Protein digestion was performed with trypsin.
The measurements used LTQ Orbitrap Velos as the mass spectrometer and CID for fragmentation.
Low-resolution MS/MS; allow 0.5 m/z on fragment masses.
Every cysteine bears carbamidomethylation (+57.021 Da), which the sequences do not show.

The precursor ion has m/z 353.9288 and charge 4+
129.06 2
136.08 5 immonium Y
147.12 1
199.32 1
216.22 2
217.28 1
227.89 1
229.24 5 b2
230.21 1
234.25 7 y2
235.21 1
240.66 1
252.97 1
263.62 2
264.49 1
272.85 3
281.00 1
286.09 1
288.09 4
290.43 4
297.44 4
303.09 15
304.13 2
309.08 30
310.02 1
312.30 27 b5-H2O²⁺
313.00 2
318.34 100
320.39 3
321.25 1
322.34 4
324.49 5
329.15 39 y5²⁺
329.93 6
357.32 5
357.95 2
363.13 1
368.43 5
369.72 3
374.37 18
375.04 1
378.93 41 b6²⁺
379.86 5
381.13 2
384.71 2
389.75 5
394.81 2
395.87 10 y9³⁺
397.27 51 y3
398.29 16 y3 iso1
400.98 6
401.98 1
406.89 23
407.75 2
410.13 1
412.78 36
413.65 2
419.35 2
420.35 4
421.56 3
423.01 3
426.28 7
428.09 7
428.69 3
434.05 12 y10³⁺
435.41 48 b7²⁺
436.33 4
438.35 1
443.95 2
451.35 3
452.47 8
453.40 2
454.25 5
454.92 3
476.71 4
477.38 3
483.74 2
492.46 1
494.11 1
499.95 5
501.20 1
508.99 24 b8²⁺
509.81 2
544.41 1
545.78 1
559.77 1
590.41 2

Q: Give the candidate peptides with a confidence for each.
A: {"IDHKFDLM[+15.9949]YSK": "99%"}

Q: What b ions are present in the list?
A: b2, b6, b7 and b8.

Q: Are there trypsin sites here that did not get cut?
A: It contains 1, located after K4.